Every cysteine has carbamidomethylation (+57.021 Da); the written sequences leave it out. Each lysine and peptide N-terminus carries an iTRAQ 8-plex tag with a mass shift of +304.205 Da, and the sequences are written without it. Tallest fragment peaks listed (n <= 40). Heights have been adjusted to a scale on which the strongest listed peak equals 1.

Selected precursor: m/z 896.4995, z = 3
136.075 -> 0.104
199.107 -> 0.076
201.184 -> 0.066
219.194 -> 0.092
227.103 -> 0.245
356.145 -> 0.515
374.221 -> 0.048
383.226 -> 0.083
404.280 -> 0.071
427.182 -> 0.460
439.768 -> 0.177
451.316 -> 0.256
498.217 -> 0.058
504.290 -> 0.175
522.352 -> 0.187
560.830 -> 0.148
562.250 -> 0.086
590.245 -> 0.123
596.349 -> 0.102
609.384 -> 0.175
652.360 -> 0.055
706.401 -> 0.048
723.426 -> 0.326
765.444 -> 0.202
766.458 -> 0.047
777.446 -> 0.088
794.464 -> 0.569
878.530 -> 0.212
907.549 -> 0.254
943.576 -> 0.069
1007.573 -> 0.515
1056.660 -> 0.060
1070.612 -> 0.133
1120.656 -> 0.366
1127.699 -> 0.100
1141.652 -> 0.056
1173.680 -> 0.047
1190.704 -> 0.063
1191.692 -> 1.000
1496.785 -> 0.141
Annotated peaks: 1191.69 (b(8)), 794.46 (y(5)), 356.15 (PEE internal), 1007.57 (b(6)), 427.18 (APEE internal), 1120.66 (b(7)), 723.43 (y(4)), 451.32 (y(1)), 907.55 (y(6)), 227.10 (PE internal), 878.53 (b(5)), 765.44 (b(4)), 522.35 (y(2)), 609.38 (y(3)), 1496.79 (y(11)), 1070.61 (y(7)), 590.25 (PEEAY internal), 136.08 (imm Y), 1127.70 (b(8)-CH4SO), 199.11 (PE-CO internal), 404.28 (b(1)), 943.58 (b(6)-CH4SO), 1056.66 (b(7)-CH4SO), 1141.65 (y(8)), 652.36 (b(3)), 706.40 (y(4)-NH3), 1173.68 (b(8)-H2O)
Peptide matches:
- VM(ox)TLLEIAPEEAYIANSAK (confidence 99%)
Modifications: oxidation on M2
Precursor mass error: +2.0 ppm
Share of listed intensity explained: 84%
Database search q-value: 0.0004
Source protein: phenylalanine--tRNA ligase (PHATRDRAFT_27709, B7G0G3)
Position in protein: 540-558
Stretches of unproven order: M2-T3, P9-E11

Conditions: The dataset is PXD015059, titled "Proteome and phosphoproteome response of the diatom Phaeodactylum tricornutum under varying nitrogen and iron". The sample material stems from Phaeodactylum tricornutum. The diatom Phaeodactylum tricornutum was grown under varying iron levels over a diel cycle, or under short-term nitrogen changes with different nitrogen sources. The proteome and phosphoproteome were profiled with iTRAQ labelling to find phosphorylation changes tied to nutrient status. The digestion used trypsin. Spectra were acquired on LTQ Orbitrap Velos.